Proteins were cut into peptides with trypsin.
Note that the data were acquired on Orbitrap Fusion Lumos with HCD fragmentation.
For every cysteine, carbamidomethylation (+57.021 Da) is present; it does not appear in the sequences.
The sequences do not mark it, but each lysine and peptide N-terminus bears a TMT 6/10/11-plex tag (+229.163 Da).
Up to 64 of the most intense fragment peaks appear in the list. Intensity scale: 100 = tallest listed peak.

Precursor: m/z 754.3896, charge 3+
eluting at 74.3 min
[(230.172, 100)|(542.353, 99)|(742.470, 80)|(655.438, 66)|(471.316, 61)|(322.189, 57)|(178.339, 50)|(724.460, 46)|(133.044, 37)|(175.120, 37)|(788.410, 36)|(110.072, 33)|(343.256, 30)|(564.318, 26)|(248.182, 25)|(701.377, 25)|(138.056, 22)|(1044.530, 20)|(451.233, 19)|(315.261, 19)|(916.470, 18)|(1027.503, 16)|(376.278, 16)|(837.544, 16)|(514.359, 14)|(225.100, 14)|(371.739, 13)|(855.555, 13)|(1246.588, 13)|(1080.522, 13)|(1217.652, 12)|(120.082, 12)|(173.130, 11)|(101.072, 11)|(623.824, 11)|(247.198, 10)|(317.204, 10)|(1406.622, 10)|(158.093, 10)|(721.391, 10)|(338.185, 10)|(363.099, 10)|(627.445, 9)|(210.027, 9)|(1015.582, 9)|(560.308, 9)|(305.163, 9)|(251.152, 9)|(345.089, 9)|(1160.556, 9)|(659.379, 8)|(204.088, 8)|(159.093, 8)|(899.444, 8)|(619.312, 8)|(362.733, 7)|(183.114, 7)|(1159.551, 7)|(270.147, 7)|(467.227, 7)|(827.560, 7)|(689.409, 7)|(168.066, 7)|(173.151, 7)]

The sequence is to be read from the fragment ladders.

The 3+ precursor ion, m/z 754.3896, has neutral mass 2260.147 Da.

The y ladder begins at 19.018 (water plus a proton) and is read from the C-terminus:
y1 175.120: +156.102 = R
y2 322.189: +147.069 = F
y3 451.233: +129.044 = E
y4 564.318: +113.085 = L/I
y5 701.377: +137.059 = H
y6 788.410: +87.033 = S
y7 916.470: +128.060 = Q
y8 1044.530: +128.060 = Q
y9 1159.551: +115.021 = D
y10 1246.588: +87.037 = S
y11 1406.622: +160.034 = C(+57.02)
MH+ exceeds the last y ion by 854.53, corresponding to a gap, left open

b ladder, starting at 1.007 for a proton, read from the N-terminus:
b1 343.256: +342.249 = L/I with the terminal +229.16
b2 471.316: +128.060 = Q
b3 542.353: +71.037 = A
b4 655.438: +113.085 = L/I
b5 742.470: +87.032 = S
b6 855.555: +113.085 = L/I
b7 1015.582: +160.027 = C(+57.02)
b9 1217.652: +202.070 = a gap, perhaps A + M, or D + S

The peptide matched here is IQALSLCSDQQSHLEFR; its mass is calculated as 2260.147 Da. Telling L from I takes more than these masses.

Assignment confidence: 99%
What each peak is:
tag ion	230.172
b3	542.353
b5	742.470
b4	655.438
b2	471.316
y2	322.189
b5-H2O	724.460
immonium C(cam)	133.044
y1	175.120
y6	788.410
immonium H	110.072
b1	343.256
y4	564.318
y5	701.377
y8	1044.530
y3	451.233
a1	315.261
y7	916.470
y8-NH3	1027.503
b6-H2O	837.544
a3	514.359
int(SH)	225.100
b6	855.555
y10	1246.588
b9	1217.652
immonium F	120.082
immonium Q	101.072
y11	1406.622
y1-NH3	158.093
int(SHL)	338.185
int(CSD)	363.099
a4	627.445
b7	1015.582
y2-NH3	305.163
int(HL)	251.152
int(CSD-H2O)	345.089
y9 isotope	1160.556
y7-NH3	899.444
y9	1159.551
int(SHLE)	467.227
a6	827.560